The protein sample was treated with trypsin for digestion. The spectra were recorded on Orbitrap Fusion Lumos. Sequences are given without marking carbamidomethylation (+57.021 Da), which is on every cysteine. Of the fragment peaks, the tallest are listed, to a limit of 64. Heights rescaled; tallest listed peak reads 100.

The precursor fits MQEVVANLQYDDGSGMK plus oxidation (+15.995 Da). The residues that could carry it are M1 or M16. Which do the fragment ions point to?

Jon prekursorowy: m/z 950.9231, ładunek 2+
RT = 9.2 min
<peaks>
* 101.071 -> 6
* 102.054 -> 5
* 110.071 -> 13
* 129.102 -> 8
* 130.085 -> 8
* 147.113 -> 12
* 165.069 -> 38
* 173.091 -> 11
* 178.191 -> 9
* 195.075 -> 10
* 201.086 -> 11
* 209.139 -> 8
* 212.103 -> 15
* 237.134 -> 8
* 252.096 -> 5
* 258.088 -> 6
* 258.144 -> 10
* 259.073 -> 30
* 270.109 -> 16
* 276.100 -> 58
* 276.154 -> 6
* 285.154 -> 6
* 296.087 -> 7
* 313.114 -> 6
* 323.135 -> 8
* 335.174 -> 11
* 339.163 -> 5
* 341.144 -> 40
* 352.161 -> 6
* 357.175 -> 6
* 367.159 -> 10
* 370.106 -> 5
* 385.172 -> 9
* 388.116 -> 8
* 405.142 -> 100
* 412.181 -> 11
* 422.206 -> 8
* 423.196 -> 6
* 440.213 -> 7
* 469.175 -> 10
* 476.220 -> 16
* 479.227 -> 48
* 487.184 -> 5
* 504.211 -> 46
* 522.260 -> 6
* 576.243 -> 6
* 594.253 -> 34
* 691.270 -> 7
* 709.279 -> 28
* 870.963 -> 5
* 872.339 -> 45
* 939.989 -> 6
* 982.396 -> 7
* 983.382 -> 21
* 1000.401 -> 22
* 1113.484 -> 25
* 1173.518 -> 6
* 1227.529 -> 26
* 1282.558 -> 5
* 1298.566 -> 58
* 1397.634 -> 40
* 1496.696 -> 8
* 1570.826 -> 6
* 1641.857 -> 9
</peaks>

site: M1 | peptide: M[Oxidation]QEVVANLQYDDGSGMK. When tested against b2 at 276.100, b3 at 405.142 and y12 at 1298.566, the placement at M1 holds and the placement at M16 does not.

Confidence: near certain
Marked peaks: 101.071 is Imm-Q, 102.054 is Imm-E, 129.102 is y1-H2O, 130.085 is y1-NH3, 147.113 is y1, 212.103 is b2-CH4SO, 258.088 is b2-H2O, 259.073 is b2-NH3, 276.100 is b2, 285.154 is internal VAN, 335.174 is y3, 339.163 is internal QEV-H2O, 341.144 is b3-CH4SO, 357.175 is internal QEV, 388.116 is b3-NH3, 405.142 is b3, 422.206 is y4, 440.213 is b4-CH4SO, 479.227 is y5, 487.184 is b4-NH3, 504.211 is b4, 576.243 is y6-H2O, 594.253 is y6, 691.270 is y7-H2O, 709.279 is y7, 872.339 is y8, 982.396 is y9-H2O, 983.382 is y9-NH3, 1000.401 is y9, 1113.484 is y10, 1227.529 is y11, 1298.566 is y12, 1397.634 is y13, 1496.696 is y14